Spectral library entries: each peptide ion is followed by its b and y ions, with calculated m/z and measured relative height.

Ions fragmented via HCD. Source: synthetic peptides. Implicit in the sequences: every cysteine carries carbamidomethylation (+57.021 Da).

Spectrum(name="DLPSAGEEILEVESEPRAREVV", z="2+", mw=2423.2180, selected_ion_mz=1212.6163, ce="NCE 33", peaks=[
    (229.118, 2, "b2"),
    (573.336, 4, "y5"),
    (635.841, 5, "y11++"),
    (670.304, 2, "b7"),
    (756.904, 2, "y13++"),
    (799.347, 4, "b8"),
    (813.446, 9, "y14++"),
    (826.489, 24, "y7"),
    (877.968, 10, "y15++"),
    (912.431, 4, "b9"),
    (926.452, 4, "b17++"),
    (942.489, 1, "y16++"),
    (955.532, 1, "y8"),
    (971.000, 3, "y17++"),
    (1006.518, 3, "y18++"),
    (1025.515, 5, "b10"),
    (1040.021, 3, "b19++"),
    (1042.564, 6, "y9"),
    (1050.034, 2, "y19++"),
    (1098.561, 25, "y20++"),
    (1104.543, 5, "b20++"),
    (1154.077, 3, "b21++"),
    (1155.103, 100, "y21++"),
    (1171.607, 2, "y10"),
    (1253.626, 4, "b12"),
    (1270.675, 3, "y11"),
    (1382.669, 2, "b13"),
    (1399.718, 1, "y12")
])

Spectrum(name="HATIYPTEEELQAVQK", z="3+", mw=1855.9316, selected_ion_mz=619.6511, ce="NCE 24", peaks=[
    (147.113, 20, "y1"),
    (209.103, 7, "b2"),
    (275.171, 17, "y2"),
    (287.171, 1, "y5++"),
    (293.653, 3, "b5++"),
    (342.179, 8, "b6++"),
    (343.713, 5, "y6++"),
    (374.240, 14, "y3"),
    (392.703, 8, "b7++"),
    (423.235, 20, "b4"),
    (445.277, 36, "y4"),
    (457.224, 4, "b8++"),
    (472.756, 2, "y8++"),
    (521.746, 11, "b9++"),
    (537.277, 2, "y9++"),
    (573.336, 41, "y5"),
    (586.298, 100, "b5"),
    (636.328, 21, "y11++"),
    (642.809, 7, "b11++"),
    (683.351, 1, "b6"),
    (686.420, 39, "y6"),
    (706.838, 4, "b12++"),
    (717.859, 2, "y12++"),
    (742.357, 18, "b13++"),
    (784.399, 15, "b7"),
    (791.891, 1, "b14++"),
    (815.462, 30, "y7"),
    (913.441, 20, "b8"),
    (944.505, 36, "y8"),
    (1042.484, 12, "b9"),
    (1073.547, 19, "y9"),
    (1171.527, 23, "b10"),
    (1174.595, 8, "y10"),
    (1271.648, 1, "y11"),
    (1284.611, 3, "b11"),
    (1483.706, 1, "b13")
])

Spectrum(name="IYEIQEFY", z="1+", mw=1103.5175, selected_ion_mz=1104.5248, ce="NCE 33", peaks=[
    (182.081, 10, "y1"),
    (277.155, 64, "b2"),
    (329.150, 13, "y2"),
    (406.197, 100, "b3"),
    (519.281, 11, "b4"),
    (586.251, 3, "y4"),
    (647.340, 6, "b5"),
    (776.383, 6, "b6")
])

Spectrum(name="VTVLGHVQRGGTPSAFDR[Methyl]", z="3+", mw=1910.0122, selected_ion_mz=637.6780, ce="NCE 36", peaks=[
    (189.135, 48, "y1"),
    (201.123, 32, "b2"),
    (226.119, 4, "y3++"),
    (300.192, 3, "b3"),
    (353.680, 2, "y6++"),
    (603.305, 13, "y11++"),
    (609.299, 11, "y5"),
    (652.839, 29, "y12++"),
    (706.352, 13, "y6"),
    (721.368, 23, "y13++"),
    (749.879, 100, "y14++"),
    (806.421, 72, "y15++"),
    (855.955, 43, "y16++"),
    (906.479, 21, "y17++"),
    (921.442, 9, "y9")
])

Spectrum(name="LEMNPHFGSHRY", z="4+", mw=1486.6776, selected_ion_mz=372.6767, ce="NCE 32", peaks=[
    (238.124, 6, "y3++"),
    (243.134, 7, "b2"),
    (281.640, 3, "y4++"),
    (301.812, 4, "y7+++"),
    (310.151, 4, "y5++"),
    (334.163, 9, "y8+++"),
    (338.182, 8, "y2"),
    (383.685, 14, "y6++"),
    (435.202, 1, "b7++"),
    (452.215, 100, "y7++"),
    (475.241, 11, "y3"),
    (500.741, 41, "y8++"),
    (557.763, 5, "y9++"),
    (562.273, 10, "y4"),
    (619.295, 59, "y5"),
    (623.283, 2, "y10++"),
    (766.363, 85, "y6"),
    (903.422, 11, "y7"),
    (1000.475, 2, "y8")
])

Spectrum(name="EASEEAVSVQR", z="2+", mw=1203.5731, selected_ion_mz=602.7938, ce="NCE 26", peaks=[
    (175.119, 7, "y1"),
    (201.087, 14, "b2"),
    (288.119, 5, "b3"),
    (303.178, 14, "y2"),
    (394.717, 1, "y7++"),
    (402.246, 12, "y3"),
    (417.162, 13, "b4"),
    (459.238, 2, "y8++"),
    (489.278, 100, "y4"),
    (502.754, 6, "y9++"),
    (538.273, 2, "y10++"),
    (546.204, 7, "b5"),
    (588.346, 58, "y5"),
    (617.241, 9, "b6"),
    (659.383, 64, "y6"),
    (716.310, 5, "b7"),
    (788.426, 44, "y7"),
    (917.469, 14, "y8"),
    (1004.501, 28, "y9"),
    (1075.538, 1, "y10")
])

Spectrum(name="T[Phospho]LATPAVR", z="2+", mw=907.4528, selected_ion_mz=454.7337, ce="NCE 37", peaks=[
    (175.119, 27, "y1"),
    (221.642, 13, "y4++"),
    (272.166, 4, "y5++"),
    (274.187, 3, "y2"),
    (295.105, 3, "b2"),
    (345.224, 7, "y3"),
    (442.277, 82, "y4"),
    (543.325, 86, "y5"),
    (614.362, 100, "y6"),
    (727.446, 37, "y7")
])